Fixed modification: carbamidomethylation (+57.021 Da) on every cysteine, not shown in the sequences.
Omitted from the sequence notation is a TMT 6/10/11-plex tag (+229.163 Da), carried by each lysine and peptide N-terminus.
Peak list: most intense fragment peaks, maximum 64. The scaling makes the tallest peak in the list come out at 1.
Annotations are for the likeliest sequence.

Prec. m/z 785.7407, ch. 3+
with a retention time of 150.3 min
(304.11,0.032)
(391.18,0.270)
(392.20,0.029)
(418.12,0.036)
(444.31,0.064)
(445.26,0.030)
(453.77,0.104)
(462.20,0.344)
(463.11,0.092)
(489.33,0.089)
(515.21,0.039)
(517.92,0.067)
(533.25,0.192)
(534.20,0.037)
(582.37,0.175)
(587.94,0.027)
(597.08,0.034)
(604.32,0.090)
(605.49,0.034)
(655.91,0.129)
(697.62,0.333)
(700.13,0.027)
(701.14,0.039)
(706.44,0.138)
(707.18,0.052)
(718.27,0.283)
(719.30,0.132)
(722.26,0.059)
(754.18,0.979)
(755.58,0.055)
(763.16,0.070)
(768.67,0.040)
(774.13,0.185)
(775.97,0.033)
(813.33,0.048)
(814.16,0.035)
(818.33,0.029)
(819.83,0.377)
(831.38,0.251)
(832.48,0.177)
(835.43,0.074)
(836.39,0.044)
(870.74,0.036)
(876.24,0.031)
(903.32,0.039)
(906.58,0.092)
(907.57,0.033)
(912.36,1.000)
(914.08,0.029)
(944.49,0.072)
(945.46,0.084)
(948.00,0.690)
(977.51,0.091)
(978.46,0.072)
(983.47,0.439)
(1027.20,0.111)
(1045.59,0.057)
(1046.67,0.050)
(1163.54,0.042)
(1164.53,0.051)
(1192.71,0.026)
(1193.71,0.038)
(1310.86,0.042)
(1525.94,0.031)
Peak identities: 304.11: y2 | 391.18: y3 | 392.20: y3 M+1 | 453.77: b6^2 | 462.20: y4 | 463.11: y4 M+1 | 489.33: b7^2 | 515.21: y5-H2O | 533.25: y5 | 534.20: y5 M+1 | 582.37: b9^2 | 587.94: y11-H2O^2 | 597.08: y11^2 | 604.32: y6 | 605.49: y6 M+1 | 655.91: b10^2 | 697.62: b11-H2O^2 | 706.44: b11^2 | 718.27: y7 | 719.30: y7 M+1 | 722.26: b4 | 754.18: b12-H2O^2 | 813.33: y8-H2O | 819.83: b13^2 | 831.38: y8 | 835.43: b5 | 836.39: b5 M+1 | 906.58: b6 | 907.57: b6 M+1 | 912.36: b15^2 | 944.49: y9 | 977.51: b7 | 978.46: b7 M+1 | 983.47: b17^2 | 1045.59: y10 | 1163.54: b9 | 1192.71: y11
Top candidate: DTEFLAAGEFTLINAAASER
Match confidence: 0.99
Calculated monoisotopic mass: 2354.1957 Da | Mass error: +1.9 ppm | Bond coverage: 14 of 19 | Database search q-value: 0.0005 | Protein: Uncharacterized protein (PAPYR_5575, A0ABQ8UHA3) | Termini: one end was not made by the enzyme | Order not fixed by the main ion series: D1-F4, G8-E9, E19-R20

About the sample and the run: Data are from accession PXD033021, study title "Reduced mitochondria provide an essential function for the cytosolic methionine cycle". Organism of origin: Paratrimastix pyriformis. Sample conditions: material: cells; tmt channels: differential centrifugation subcellular fractions (LOPIT). The digestion used trypsin. The instrument was Orbitrap Fusion, and the fragmentation method was CID. Fragment masses are of low resolution, good to about 0.5 m/z.